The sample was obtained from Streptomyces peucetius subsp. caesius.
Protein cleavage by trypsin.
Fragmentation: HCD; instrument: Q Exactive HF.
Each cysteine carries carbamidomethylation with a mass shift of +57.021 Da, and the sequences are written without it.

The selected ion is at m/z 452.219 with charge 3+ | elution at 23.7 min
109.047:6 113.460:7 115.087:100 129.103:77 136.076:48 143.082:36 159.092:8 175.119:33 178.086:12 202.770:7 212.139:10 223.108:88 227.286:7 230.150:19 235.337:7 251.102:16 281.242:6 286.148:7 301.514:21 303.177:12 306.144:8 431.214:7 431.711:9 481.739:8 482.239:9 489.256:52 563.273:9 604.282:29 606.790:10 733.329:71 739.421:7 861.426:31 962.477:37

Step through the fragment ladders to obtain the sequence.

Neutral precursor mass: 1353.635 Da, from m/z 452.219 at charge 3+.

For the y series, read from the C-terminus and start from water plus a proton (19.018):
y1 175.119: +156.101 = R
y2 303.177: +128.058 = Q
y3 489.256: +186.079 = W
y4 604.282: +115.026 = D
y5 733.329: +129.047 = E
y6 861.426: +128.097 = K
y7 962.477: +101.051 = T
MH+ minus the last y ion: 392.17 = a gap, left open

That gives <gap 392.17>TKEDWQR; these steps do not settle the rest.

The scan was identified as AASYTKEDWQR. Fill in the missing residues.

392.17: AASY, 392.170 by calculation
Peptide mass: 1353.631 Da (calculated).

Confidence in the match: confident, 99%
Peak labels:
115.09 a2
136.08 Imm-Y
143.08 b2
159.09 Imm-W
175.12 y1
212.14 int(TK-H2O)
223.11 int(SY-CO)
230.15 int(TK)
251.10 int(SY)
286.15 y2-NH3
303.18 y2
431.21 y6^2
481.74 y7^2
482.24 y7^2 iso1
489.26 y3
563.27 y8^2
604.28 y4
606.79 y9^2
733.33 y5
861.43 y6
962.48 y7